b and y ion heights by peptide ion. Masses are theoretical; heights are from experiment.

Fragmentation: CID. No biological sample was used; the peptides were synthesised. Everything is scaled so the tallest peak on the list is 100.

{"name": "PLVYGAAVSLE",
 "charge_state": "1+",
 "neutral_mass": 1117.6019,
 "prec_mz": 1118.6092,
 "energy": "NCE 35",
 "peak_list": {"473.276": [4, "b4"], "530.297": [6, "b5"], "601.334": [18, "b6"], "646.341": [3, "y7"], "672.372": [64, "b7"], "771.440": [100, "b8"], "809.404": [13, "y8"], "858.472": [48, "b9"], "908.472": [3, "y9"], "971.556": [26, "b10"], "1021.556": [2, "y10"]}}

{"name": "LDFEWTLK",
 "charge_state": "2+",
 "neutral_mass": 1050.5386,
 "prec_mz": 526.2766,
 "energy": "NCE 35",
 "peak_list": {"229.118": [27, "b2"], "260.197": [2, "y2"], "361.245": [7, "y3"], "376.187": [5, "b3"], "412.221": [10, "y6(2+)"], "505.229": [7, "b4"], "547.324": [18, "y4"], "676.366": [17, "y5"], "691.309": [3, "b5"], "792.356": [2, "b6"], "823.435": [100, "y6"], "905.440": [3, "b7"], "938.462": [15, "y7"]}}

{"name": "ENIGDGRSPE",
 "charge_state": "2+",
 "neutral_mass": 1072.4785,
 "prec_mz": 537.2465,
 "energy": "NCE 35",
 "peak_list": {"244.093": [16, "b2"], "245.113": [31, "y2"], "273.138": [2, "y5(2+)"], "332.145": [19, "y3"], "357.177": [17, "b3"], "359.162": [3, "y7(2+)"], "414.198": [8, "b4"], "415.194": [6, "b8(2+)"], "415.704": [22, "y8(2+)"], "463.720": [12, "b9(2+)"], "472.725": [16, "y9(2+)"], "488.246": [6, "y4"], "529.225": [100, "b5"], "545.268": [52, "y5"], "586.247": [5, "b6"], "660.295": [17, "y6"], "717.316": [78, "y7"], "742.348": [3, "b7"], "829.380": [6, "b8"], "830.400": [12, "y8"], "926.433": [5, "b9"]}}

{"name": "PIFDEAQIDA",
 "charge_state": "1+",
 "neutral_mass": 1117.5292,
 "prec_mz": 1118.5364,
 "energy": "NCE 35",
 "peak_list": {"358.213": [2, "b3"], "473.239": [19, "b4"], "602.282": [11, "b5"], "646.304": [1, "y6"], "673.319": [15, "b6"], "801.378": [57, "b7"], "908.400": [3, "y8"], "914.462": [100, "b8"], "1029.489": [55, "b9"]}}

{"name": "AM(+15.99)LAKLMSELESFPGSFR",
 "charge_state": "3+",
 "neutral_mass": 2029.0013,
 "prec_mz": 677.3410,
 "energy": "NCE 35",
 "peak_list": {"219.080": [1, "b2"], "282.150": [8, "y5(2+)"], "322.187": [2, "y2"], "332.164": [2, "b3"], "355.685": [2, "y6(2+)"], "399.201": [2, "y7(2+)"], "403.201": [2, "b4"], "409.219": [2, "y3"], "463.722": [1, "y8(2+)"], "466.241": [6, "y4"], "496.251": [7, "b9(2+)"], "520.264": [3, "y9(2+)"], "531.296": [3, "b5"], "552.793": [15, "b10(2+)"], "563.294": [100, "y5"], "584.785": [2, "y10(2+)"], "617.315": [27, "b11(2+)"], "628.301": [7, "y11(2+)"], "644.380": [4, "b6"], "660.831": [26, "b12(2+)"], "693.822": [2, "y12(2+)"], "710.362": [19, "y6"], "734.365": [23, "b13(2+)"], "775.420": [5, "b7"], "782.891": [1, "b14(2+)"], "797.394": [28, "y7"], "811.402": [3, "b15(2+)"], "814.411": [2, "y14(2+)"], "849.930": [2, "y15(2+)"], "854.918": [2, "b16(2+)"], "862.453": [2, "b8"], "906.472": [3, "y16(2+)"], "926.437": [13, "y8"], "928.452": [2, "b17(2+)"], "991.495": [9, "b9"], "1039.521": [2, "y9"], "1104.579": [3, "b10"], "1233.622": [1, "b11"], "1467.722": [2, "b13"]}}

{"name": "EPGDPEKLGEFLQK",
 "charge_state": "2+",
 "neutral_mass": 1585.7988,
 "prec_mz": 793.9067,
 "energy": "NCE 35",
 "peak_list": {"275.171": [2, "y2"], "388.255": [3, "y3"], "399.151": [2, "b4"], "535.324": [9, "y4"], "594.835": [100, "y10(2+)"], "652.348": [1, "y11(2+)"], "664.366": [2, "y5"], "680.859": [15, "y12(2+)"], "720.854": [4, "b13(2+)"], "721.388": [15, "y6"], "729.385": [72, "y13(2+)"], "753.341": [3, "b7"], "834.472": [12, "y7"], "866.425": [3, "b8"], "962.567": [9, "y8"], "1052.490": [3, "b10"], "1091.609": [2, "y9"], "1188.662": [26, "y10"], "1312.642": [2, "b12"], "1440.701": [2, "b13"]}}